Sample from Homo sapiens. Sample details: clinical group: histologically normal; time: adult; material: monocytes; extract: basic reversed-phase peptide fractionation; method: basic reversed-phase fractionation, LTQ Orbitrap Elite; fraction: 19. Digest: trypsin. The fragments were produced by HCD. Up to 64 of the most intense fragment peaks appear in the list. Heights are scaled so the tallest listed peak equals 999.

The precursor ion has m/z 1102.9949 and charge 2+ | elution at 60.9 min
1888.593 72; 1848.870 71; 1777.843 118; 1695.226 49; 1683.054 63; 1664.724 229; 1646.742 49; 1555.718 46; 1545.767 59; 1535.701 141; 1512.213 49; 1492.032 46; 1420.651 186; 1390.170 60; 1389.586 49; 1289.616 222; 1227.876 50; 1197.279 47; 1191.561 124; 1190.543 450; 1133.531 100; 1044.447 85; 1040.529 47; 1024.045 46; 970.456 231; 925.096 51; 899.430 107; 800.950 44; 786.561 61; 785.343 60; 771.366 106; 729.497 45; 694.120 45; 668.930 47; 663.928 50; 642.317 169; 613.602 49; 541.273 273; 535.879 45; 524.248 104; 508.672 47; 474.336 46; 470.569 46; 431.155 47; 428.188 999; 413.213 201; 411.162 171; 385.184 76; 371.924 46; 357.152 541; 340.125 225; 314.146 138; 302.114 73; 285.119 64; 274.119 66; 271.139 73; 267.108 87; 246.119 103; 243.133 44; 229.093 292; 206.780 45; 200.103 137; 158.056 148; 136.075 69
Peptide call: [Carbamyl]-NAQAIEDMVGYAQETQHEK
Confidence: 0.99
Formula: C91H141N27O35S | Theoretical neutral mass: 2203.9804 Da | Intensity explained: 70% | Cleavages seen: 16 of 18 | From protein: 26S proteasome non-ATPase regulatory subunit 1 (PSMD1, Q99460) | Protein positions: 525-543 | Protein's organism: Homo sapiens | Precursor neutral mass: 2203.975 Da | Order not shown by the fragments: H17-K19
Peak identities: y(3) 413.213 | y(5) 642.317 | y(6) 771.366 | y(7) 899.430 | y(8) 970.456 | y(9) 1133.531 | y(10) 1190.543 | y(11) 1289.616 | y(12) 1420.651 | y(13) 1535.701 | y(16) 1848.870 | b(1) 158.056 | b(2) 229.093 | b(3) 357.152 | b(4) 428.188 | b(5) 541.273 | b(7) 785.343 | b(15) 1664.724 | b(3)-NH3 340.125 | b(4)-NH3 411.162 | b(5)-NH3 524.248 | int(AQ) 200.103 | int(IE) 243.133 | int(HE) 267.108 | int(AQA) 271.139 | Imm-Y 136.075